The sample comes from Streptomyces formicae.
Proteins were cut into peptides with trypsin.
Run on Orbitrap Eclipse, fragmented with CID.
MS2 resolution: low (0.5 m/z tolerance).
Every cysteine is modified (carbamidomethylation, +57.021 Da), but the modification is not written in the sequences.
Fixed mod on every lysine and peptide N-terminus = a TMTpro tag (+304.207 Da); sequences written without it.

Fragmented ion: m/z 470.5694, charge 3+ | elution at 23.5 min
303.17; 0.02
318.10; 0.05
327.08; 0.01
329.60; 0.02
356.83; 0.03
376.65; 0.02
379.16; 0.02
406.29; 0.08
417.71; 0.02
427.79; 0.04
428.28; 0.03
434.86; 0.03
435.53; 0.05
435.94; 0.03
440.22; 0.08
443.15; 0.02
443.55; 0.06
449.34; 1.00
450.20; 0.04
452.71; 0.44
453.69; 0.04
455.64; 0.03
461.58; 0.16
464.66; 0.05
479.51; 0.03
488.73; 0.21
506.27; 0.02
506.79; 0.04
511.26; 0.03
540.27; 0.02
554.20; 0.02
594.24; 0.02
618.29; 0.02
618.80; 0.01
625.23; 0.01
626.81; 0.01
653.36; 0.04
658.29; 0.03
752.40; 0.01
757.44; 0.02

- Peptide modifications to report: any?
  Yes. Mods: oxidation on M4 and oxidation on M6.

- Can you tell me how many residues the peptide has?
  Its length is 10 residues.

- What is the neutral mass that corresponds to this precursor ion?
  Mass (neutral) 1408.686 Da, computed as (m/z − 1.00728) × 3.

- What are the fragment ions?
  303.17	y2 +QR
440.22	y3 +H
511.26	y4 +A
658.29	y5 +M[Oxidation]
452.71	y7^2 +M[Oxidation]V
506.27	b3 +GGS
653.36	b4 +M[Oxidation]
752.40	b5 +V
618.29	b9^2

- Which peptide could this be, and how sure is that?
  GGSM[Oxidation]VM[Oxidation]AHQR (0.99)

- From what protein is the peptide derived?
  Geranyl diphosphate 2-C-methyltransferase (KY5_0685, A0A291Q2F3), residues 114 to 123.